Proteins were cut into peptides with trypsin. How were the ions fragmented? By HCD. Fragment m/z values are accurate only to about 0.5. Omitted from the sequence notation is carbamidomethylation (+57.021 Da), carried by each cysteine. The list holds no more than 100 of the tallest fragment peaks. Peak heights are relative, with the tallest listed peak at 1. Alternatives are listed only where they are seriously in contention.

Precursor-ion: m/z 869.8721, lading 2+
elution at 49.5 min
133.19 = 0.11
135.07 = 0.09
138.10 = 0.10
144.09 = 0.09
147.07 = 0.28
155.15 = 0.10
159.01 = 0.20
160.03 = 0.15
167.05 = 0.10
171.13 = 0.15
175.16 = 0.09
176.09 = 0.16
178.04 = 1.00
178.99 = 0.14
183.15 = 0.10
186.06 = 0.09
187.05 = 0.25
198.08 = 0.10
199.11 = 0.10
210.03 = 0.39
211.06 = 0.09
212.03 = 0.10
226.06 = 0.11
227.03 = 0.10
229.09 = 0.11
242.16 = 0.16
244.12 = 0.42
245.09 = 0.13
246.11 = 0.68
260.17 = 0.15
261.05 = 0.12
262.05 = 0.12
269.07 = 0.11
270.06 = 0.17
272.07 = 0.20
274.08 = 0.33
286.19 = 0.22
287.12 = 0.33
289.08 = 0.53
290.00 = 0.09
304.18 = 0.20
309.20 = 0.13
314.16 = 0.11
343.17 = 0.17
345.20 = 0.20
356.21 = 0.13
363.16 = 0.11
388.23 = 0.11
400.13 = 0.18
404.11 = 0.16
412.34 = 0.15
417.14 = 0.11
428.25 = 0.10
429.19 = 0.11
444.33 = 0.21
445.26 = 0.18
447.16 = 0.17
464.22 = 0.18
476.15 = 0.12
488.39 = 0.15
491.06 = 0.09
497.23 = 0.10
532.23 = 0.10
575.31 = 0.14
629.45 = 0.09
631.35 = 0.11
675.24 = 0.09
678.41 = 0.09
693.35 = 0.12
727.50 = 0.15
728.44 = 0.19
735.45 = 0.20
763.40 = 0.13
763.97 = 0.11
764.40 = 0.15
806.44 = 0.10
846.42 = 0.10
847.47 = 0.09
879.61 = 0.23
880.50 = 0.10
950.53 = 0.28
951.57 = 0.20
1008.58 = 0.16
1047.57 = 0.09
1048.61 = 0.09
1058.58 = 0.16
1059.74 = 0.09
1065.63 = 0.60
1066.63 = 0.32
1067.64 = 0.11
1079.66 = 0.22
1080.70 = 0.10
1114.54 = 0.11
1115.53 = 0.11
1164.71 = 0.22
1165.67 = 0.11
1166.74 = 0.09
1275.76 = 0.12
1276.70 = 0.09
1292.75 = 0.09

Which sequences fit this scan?
[Carbamyl]-DQCQVDSQCSDLLK 0.85; alternatively anything else 0.15

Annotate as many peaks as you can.
y9 1065.63, b2 287.12, y9 isotope 1066.63, y8 950.53, y1 147.07, y10 1164.71, y8 isotope 951.57, y6 735.45, b1 159.01, b2-17 270.06, b3 447.16, y2-18 242.16, y2 260.17, y4 488.39, y5 or b4 575.31, b3-18 429.19, b2-18 269.07, y10 isotope 1165.67, y11 1292.75

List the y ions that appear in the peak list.
y1, y2, y4, y6, y8, y9, y10 and y11.